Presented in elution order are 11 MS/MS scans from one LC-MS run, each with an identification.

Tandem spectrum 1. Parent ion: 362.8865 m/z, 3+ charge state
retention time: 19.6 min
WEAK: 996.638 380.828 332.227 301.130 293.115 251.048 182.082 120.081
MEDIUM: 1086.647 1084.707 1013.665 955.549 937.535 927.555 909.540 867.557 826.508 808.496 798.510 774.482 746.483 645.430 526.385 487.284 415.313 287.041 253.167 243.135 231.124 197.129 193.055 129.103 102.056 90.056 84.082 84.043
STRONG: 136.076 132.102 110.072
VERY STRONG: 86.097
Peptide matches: {"LRKKHYEL": "99%"}
Calculated mass: 1085.6346 Da
Precursor mass error: +2.9 ppm
Order not fixed by the main ion series: R2-K4
Fragment assignments: imm. K-NH3 = 84.082, imm. L/I = 86.097, imm. E = 102.056, imm. H = 110.072, y(1) = 132.102, imm. Y = 136.076, y(2)-H2O = 243.135, b(2)-NH3 = 253.167, int(YE) = 293.115, int(HY) = 301.130, b(5)^2+ = 332.227, y(7)^2+ = 487.284, b(4) = 526.385, b(5)-H2O = 645.430, a(6) = 798.510, b(6)-H2O = 808.496, b(6) = 826.508, a(7) = 927.555, b(7)-H2O = 937.535, b(7) = 955.549, prec = 1086.647

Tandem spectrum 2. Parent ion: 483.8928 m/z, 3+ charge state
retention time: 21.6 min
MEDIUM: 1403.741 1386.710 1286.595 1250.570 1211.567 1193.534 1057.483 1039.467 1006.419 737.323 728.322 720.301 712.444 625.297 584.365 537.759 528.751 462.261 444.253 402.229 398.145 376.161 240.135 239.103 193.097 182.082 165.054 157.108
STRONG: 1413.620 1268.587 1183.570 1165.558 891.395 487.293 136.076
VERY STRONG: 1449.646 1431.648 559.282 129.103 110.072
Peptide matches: {"RMRDGRGMGGHGY": "90%"}
Calculated mass: 1448.6514 Da
Precursor mass error: +3.6 ppm
Order not fixed by the main ion series: R1-R3, G5-G10
Fragment assignments: imm. H = 110.072, imm. Y = 136.076, y(1) = 182.082, y(2) = 239.103, y(3) = 376.161, b(3) = 444.253, b(10)-H2O^2+ = 528.751, b(10)^2+ = 537.759, b(4) = 559.282, y(9) = 891.395, y(10) = 1006.419, b(10)-NH3 = 1057.483, a(11) = 1183.570, b(11) = 1211.567, b(12)-H2O = 1250.570, b(12) = 1268.587

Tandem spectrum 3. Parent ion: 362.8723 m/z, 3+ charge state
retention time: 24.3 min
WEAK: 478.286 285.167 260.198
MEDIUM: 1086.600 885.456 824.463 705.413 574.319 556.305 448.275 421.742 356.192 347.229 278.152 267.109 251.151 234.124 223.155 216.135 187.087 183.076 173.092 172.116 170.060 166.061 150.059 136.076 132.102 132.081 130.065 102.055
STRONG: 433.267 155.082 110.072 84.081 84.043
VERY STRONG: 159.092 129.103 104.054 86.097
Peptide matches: {"MLHEKTSKL": "99%"}
Calculated mass: 1085.5903 Da
Precursor mass error: +4.4 ppm
Order not fixed by the main ion series: E4-K5
Fragment assignments: imm. K-NH3 = 84.081, imm. L/I = 86.097, imm. E = 102.055, imm. M = 104.054, imm. H = 110.072, y(1) = 132.102, y(2) = 260.198, y(3) = 347.229, y(7)^2+ = 421.742, y(4) = 448.275, y(8)^2+ = 478.286, y(6) = 705.413, y(7)-H2O = 824.463, prec = 1086.600

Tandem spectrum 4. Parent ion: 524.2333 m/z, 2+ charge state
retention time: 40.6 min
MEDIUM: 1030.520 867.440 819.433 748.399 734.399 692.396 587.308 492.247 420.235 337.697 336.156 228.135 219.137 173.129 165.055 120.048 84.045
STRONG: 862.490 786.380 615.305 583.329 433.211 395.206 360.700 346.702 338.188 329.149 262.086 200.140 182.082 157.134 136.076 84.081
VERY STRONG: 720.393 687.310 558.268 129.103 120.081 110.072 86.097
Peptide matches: {"GGM(ox)VEYGRY": "99%"}
Calculated mass: 1046.4491 Da
Precursor mass error: +2.8 ppm
Order not fixed by the main ion series: G1-M3, G7-R8
Fragment assignments: imm. E-H2O = 84.045, imm. Y = 136.076, y(1) = 182.082, b(3) = 262.086, y(3) = 395.206, y(4) = 558.268, y(5) = 687.310, y(6) = 786.380

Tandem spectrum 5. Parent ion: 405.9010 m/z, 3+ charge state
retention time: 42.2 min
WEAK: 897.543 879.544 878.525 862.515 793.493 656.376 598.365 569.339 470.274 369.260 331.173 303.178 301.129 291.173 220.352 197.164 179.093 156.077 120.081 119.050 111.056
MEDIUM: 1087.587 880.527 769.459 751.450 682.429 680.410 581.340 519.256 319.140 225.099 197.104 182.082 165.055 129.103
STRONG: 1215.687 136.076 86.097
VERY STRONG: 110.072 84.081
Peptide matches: {"KIRAEVLSHY": "99%"}
Calculated mass: 1214.6772 Da
Precursor mass error: +3.3 ppm
Order not fixed by the main ion series: I2-E5, L7-S8
Fragment assignments: imm. K-NH3 = 84.081, imm. L/I = 86.097, imm. H = 110.072, imm. Y = 136.076, y(1) = 182.082, int(SH-CO) = 197.104, int(SH) = 225.099, b(5)-NH3^2+ = 291.173, y(2)-H2O = 301.129, y(2) = 319.140, int(IRAE) = 470.274, y(4) = 519.256, b(5)-NH3 = 581.340, b(5) = 598.365, b(6)-NH3 = 680.410, b(7)-NH3 = 793.493, b(8)-H2O = 879.544, b(8)-NH3 = 880.527, b(8) = 897.543, y(9) = 1087.587, prec = 1215.687

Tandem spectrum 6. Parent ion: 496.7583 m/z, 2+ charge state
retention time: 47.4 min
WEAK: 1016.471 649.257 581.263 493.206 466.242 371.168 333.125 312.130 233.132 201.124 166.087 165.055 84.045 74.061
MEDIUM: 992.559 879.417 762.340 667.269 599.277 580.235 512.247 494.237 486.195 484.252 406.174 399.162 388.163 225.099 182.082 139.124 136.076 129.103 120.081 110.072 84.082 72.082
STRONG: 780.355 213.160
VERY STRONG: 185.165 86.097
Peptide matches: {"IVLSSSHSY": "99%"}
Calculated mass: 991.4975 Da
Precursor mass error: +4.6 ppm
Order not fixed by the main ion series: H7-S8
Fragment assignments: imm. V = 72.082, imm. L/I = 86.097, imm. H = 110.072, imm. Y = 136.076, y(1) = 182.082, a(2) = 185.165, int(LS) = 201.124, b(2) = 213.160, int(SH) = 225.099, int(SSH) = 312.130, y(3)-H2O = 388.163, int(SSSH) = 399.162, y(3) = 406.174, y(4) = 493.206, y(5) = 580.235, y(6)-H2O = 649.257, y(6) = 667.269, y(7)-H2O = 762.340, y(7) = 780.355, y(8) = 879.417

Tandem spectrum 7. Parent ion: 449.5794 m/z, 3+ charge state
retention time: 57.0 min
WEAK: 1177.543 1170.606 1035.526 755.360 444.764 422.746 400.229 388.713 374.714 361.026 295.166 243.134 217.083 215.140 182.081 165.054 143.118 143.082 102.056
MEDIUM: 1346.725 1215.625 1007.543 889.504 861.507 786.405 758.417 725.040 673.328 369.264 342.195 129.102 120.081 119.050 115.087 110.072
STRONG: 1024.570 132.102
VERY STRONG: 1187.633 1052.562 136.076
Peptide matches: {"KRDGRYIYYL": "99%"}
Calculated mass: 1345.7143 Da
Precursor mass error: +1.6 ppm
Order not fixed by the main ion series: K1-D3, G4-Y6
Fragment assignments: y(1) = 132.102, imm. Y = 136.076, y(2) = 295.166, b(6)^2+ = 388.713, b(3) = 400.229, b(6)-H2O = 758.417, a(7) = 861.507, b(7) = 889.504, a(8) = 1024.570, b(8)-NH3 = 1035.526, b(8) = 1052.562, a(9) = 1187.633, b(9) = 1215.625, prec = 1346.725

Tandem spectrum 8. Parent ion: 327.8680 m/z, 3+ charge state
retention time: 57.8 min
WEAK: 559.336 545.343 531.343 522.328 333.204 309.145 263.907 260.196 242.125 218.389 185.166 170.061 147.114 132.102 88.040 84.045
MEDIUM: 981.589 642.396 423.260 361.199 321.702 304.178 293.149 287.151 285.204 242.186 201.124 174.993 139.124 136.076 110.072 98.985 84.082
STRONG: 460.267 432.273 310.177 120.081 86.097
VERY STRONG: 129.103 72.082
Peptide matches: {"FRGVVIKY": "99%"}
Calculated mass: 980.5807 Da
Precursor mass error: +1.5 ppm
Order not fixed by the main ion series: F1-R2, K7-Y8
Fragment assignments: imm. V = 72.082, imm. K-NH3 = 84.082, imm. L/I = 86.097, imm. F = 120.081, imm. Y = 136.076, int(IK) = 242.186, b(2)-NH3 = 287.151, y(2)-NH3 = 293.149, b(2) = 304.178, y(2) = 310.177, a(3) = 333.204, b(3) = 361.199, y(3) = 423.260, a(4) = 432.273, b(4) = 460.267, y(4) = 522.328, a(5) = 531.343, b(5) = 559.336, prec = 981.589

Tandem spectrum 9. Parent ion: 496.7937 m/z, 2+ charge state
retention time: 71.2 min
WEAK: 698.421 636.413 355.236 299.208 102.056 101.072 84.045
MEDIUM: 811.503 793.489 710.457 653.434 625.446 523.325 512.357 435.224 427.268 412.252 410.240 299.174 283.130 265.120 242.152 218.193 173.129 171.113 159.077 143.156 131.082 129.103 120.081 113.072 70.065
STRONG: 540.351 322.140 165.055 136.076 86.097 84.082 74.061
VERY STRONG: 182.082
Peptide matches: {"KGLQIIGTY": "99%"}
Calculated mass: 991.5702 Da
Precursor mass error: +2.6 ppm
Order not fixed by the main ion series: K1-L3
Fragment assignments: imm. T = 74.061, imm. Q-NH3 = 84.045, imm. K-NH3 = 84.082, imm. L/I = 86.097, imm. Q = 101.072, int(GT-CO) = 131.082, imm. Y = 136.076, int(GT) = 159.077, int(GL) = 171.113, y(1) = 182.082, int(LQ) = 242.152, y(2)-H2O = 265.120, y(2) = 283.130, int(GLQ) = 299.174, b(3) = 299.208, y(3)-H2O = 322.140, int(LQI) = 355.236, b(4)-NH3 = 410.240, b(4) = 427.268, y(4)-H2O = 435.224, a(5) = 512.357, b(5)-NH3 = 523.325, b(5) = 540.351, b(6)-NH3 = 636.413, b(6) = 653.434, b(7) = 710.457, b(8)-H2O = 793.489, b(8) = 811.503

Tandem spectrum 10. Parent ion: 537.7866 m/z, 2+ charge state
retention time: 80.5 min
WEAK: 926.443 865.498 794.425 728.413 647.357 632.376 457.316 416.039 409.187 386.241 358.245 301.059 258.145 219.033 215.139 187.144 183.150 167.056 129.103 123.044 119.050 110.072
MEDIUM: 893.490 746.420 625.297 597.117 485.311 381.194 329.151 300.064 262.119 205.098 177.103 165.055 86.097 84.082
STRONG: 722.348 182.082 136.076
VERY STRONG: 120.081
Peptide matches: {"KSAVVFGGFY": "99%"}
Calculated mass: 1073.5546 Da
Precursor mass error: +3.8 ppm
Order not fixed by the main ion series: K1-V4
Fragment assignments: imm. K-NH3 = 84.082, imm. F = 120.081, imm. Y = 136.076, int(FG-CO) = 177.103, y(1) = 182.082, int(FG) = 205.098, int(SAV) = 258.145, int(FGG) = 262.119, y(2) = 329.151, a(4) = 358.245, b(4) = 386.241, int(FGGF) = 409.187, a(5) = 457.316, b(5) = 485.311, b(6) = 632.376, b(8)-H2O = 728.413, b(8) = 746.420, a(9) = 865.498, b(9) = 893.490

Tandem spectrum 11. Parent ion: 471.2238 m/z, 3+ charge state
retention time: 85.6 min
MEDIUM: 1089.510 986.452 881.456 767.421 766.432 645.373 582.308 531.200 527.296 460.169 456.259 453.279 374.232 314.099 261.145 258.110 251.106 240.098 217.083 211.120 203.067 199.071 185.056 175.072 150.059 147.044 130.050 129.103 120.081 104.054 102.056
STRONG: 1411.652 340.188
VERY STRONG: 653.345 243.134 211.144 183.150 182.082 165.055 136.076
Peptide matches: {"DSEQADIARMLY": "99%"}
Calculated mass: 1410.6449 Da
Precursor mass error: +3.3 ppm
Order not fixed by the main ion series: D1-S2, E3-Q4, M10-L11
Fragment assignments: imm. E = 102.056, imm. M = 104.054, imm. Y = 136.076, a(2) = 175.072, y(1) = 182.082, b(2)-H2O = 185.056, int(SE-H2O) = 199.071, b(2) = 203.067, int(SE) = 217.083, int(EQ-H2O) = 240.098, int(EQ) = 258.110, b(3)-H2O = 314.099, int(DIAR) = 456.259, b(4) = 460.169, b(5) = 531.200, y(4) = 582.308, y(5) = 653.345, y(6) = 766.432, y(7) = 881.456, b(9) = 986.452, prec = 1411.652

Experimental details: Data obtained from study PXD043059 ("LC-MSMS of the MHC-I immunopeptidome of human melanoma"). The sample was taken from Homo sapiens. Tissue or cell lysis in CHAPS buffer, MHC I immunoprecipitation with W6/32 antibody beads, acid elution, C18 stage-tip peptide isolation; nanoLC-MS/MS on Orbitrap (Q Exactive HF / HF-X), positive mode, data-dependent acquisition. Conditions of this sample: extract: MHC class I immunoprecipitated peptides. Undigested sample; no protease applied.